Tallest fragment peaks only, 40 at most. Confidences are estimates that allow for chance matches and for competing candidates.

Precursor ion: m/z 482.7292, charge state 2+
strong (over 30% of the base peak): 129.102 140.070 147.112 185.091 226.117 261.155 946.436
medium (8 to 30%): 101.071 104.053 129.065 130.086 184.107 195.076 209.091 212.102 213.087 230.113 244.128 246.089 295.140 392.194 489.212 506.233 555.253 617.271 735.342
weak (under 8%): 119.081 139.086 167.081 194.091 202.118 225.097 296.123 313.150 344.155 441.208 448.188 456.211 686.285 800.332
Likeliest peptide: QTTQNMNK - near certain
Modifications: none
Chemical formula: C37H65N13O15S
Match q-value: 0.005
Observed mass: 963.444 Da
Order not shown by the fragments: Q1-T2, T3-Q4
Peak labels: a1 (101.07); immonium M (104.05); y1-H2O (129.10); y1-NH3 (130.09); y1 (147.11); a2 (202.12); b2-H2O (212.10); b2-NH3 (213.09); b2 (230.11); y2-NH3 (244.13); internal NM (246.09); y2 (261.16); b3-H2O (313.15); internal TQN (344.16); y3 (392.19); b4-H2O (441.21); y4-NH3 (489.21); y4 (506.23); b5-H2O (555.25); y5-NH3 (617.27); b6-H2O (686.29); y6 (735.34); b7-H2O (800.33)

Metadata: The digest was prepared with trypsin. The mass spectrometer used for acquisition was Q Exactive. Peaks come from MaxQuant's processed lists, in which most multiply charged fragments are given as 1+.